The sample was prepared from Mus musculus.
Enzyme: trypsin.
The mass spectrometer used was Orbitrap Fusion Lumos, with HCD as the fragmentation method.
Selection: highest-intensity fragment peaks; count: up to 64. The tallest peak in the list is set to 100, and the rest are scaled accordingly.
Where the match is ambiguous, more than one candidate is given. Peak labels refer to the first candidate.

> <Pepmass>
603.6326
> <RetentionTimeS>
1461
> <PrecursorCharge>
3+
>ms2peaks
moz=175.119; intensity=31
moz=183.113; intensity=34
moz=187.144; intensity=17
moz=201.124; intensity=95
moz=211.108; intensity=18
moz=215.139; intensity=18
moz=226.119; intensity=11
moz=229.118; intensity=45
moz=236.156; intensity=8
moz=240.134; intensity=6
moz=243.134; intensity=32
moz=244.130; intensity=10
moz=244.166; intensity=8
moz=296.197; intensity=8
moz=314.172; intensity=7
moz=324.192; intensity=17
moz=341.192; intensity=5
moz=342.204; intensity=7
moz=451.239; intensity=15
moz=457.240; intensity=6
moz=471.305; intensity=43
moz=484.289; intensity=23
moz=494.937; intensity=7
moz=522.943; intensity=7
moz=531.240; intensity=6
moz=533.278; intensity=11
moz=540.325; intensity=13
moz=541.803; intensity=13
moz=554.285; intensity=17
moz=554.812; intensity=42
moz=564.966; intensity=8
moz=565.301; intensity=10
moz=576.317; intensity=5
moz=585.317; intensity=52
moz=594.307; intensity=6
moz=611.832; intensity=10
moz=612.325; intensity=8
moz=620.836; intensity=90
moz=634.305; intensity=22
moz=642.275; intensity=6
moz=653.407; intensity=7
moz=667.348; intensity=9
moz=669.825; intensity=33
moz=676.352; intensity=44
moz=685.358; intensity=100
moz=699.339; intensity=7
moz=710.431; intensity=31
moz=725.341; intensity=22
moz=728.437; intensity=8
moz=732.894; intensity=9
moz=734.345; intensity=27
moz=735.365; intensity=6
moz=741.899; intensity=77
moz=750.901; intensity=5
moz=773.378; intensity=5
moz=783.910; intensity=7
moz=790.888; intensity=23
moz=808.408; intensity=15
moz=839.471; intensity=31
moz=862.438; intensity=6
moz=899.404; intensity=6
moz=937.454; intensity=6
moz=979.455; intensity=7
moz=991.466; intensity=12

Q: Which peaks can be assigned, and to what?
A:
ion	m/z
y1 +R	175.119
y4 +PAK	471.305
y4²⁺	236.156
y7 +GLS(ph)	808.408
y8 +E	937.454
y9²⁺ +K	533.278
y11²⁺ +SD	634.305
y12²⁺ +A	669.825
y13²⁺ +E	734.345
y14²⁺ +I	790.888
b2 +EV	229.118
b3 +I	342.204
y5-H3PO4	540.325
y6-H3PO4	653.407
y7-H3PO4	710.431
y8-H3PO4	839.471
y9-H3PO4²⁺	484.289
y10-H3PO4²⁺	541.803
y11-H3PO4²⁺	585.317
y12-H3PO4²⁺	620.836
y13-H3PO4²⁺	685.358
y13-H2O²⁺	725.341
y14-H3PO4²⁺	741.899
b2-H2O	211.108
b3-H2O	324.192
a2	201.124
internal-IE-CO	215.139
internal-IE	243.134
internal-DK	244.130
internal-IEA	314.172

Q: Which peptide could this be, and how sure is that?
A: EVIEASDKEGLS(ph)PAKR (confidence 99%)

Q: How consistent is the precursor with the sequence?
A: The theoretical m/z is 603.6312, which gives an error of +2.4 ppm.